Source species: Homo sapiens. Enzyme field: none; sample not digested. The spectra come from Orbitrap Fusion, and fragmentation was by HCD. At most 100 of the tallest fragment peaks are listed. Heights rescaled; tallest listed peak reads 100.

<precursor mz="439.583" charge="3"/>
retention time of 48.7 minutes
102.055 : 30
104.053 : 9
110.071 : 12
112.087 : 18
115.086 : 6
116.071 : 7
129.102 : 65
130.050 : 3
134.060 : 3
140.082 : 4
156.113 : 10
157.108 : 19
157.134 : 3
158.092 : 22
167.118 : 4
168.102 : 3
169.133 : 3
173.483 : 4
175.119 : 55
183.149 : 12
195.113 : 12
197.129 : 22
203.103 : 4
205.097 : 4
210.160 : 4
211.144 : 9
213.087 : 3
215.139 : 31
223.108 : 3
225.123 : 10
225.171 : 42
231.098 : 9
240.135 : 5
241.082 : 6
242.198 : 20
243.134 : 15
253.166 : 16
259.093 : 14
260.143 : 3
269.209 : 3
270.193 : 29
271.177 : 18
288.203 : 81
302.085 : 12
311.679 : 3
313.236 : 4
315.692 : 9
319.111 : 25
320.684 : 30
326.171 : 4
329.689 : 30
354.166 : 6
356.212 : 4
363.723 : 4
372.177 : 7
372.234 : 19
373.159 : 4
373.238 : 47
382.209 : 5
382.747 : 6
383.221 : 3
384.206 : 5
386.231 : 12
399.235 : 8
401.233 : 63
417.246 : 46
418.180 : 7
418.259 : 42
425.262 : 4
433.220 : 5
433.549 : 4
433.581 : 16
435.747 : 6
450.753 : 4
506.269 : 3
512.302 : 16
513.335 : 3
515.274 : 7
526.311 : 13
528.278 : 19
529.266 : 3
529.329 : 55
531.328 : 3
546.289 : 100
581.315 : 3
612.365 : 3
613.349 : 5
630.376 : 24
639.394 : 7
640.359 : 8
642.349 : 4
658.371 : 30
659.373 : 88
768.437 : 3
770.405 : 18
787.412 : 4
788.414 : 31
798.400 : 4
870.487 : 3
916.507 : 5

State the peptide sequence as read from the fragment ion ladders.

The precursor m/z of 439.583 at charge 3+ translates to a neutral mass of 1315.727 Da.

Series: y; read from: C-terminus; start: water plus a proton (19.018):
y1 175.119: +156.101 = R
y2 288.203: +113.084 = L/I
y3 417.246: +129.043 = E
y4 546.289: +129.043 = E
y5 659.373: +113.084 = L/I
y6 788.414: +129.041 = E
y7 916.507: +128.093 = K
What remains between the final y ion and the whole peptide (MH+)? 400.23 = residues left unassigned

The b ladder begins at 1.007 (a proton) and is read from the N-terminus:
b2 270.193: +269.186 = a gap that could be L/I + R
b3 401.233: +131.040 = M
b4 529.329: +128.096 = K
b5 658.371: +129.042 = E

These singly charged ions give only part of the sequence: (269.186 Da)MKELEELR. L stands for leucine or isoleucine, which have the same mass.

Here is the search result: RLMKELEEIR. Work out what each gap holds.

269.186 = RL (calculated 269.185)
The whole peptide comes to 1315.728 Da, against 1315.727 measured.

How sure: secure
Annotation:
imm(E): 102.055
imm(M): 104.053
imm(R-NH3): 112.087
y1-H2O: 157.108
y1-NH3: 158.092
y1: 175.119
internal EL-CO: 215.139
internal EL-H2O: 225.123
internal EE-CO: 231.098
internal EE-H2O: 241.082
a2: 242.198
internal EL: 243.134
b2-NH3: 253.166
internal EE: 259.093
internal MK: 260.143
b2: 270.193
y2-NH3: 271.177
y2: 288.203
b5-H2O++: 320.684
b5++: 329.689
internal ELE-H2O: 354.166
internal ELE: 372.177
a3: 373.238
b3-H2O: 383.221
b3-NH3: 384.206
b6++: 386.231
y3-H2O: 399.235
b3: 401.233
y3: 417.246
precursor-H2O+++: 433.581
b7++: 450.753
b8-H2O++: 506.269
b4-NH3: 512.302
b8++: 515.274
y4-H2O: 528.278
y4-NH3: 529.266
b4: 529.329
y4: 546.289
a5: 630.376
b5-H2O: 640.359
y5-NH3: 642.349
b5: 658.371
y5: 659.373
y6-H2O: 770.405
y6: 788.414
y7: 916.507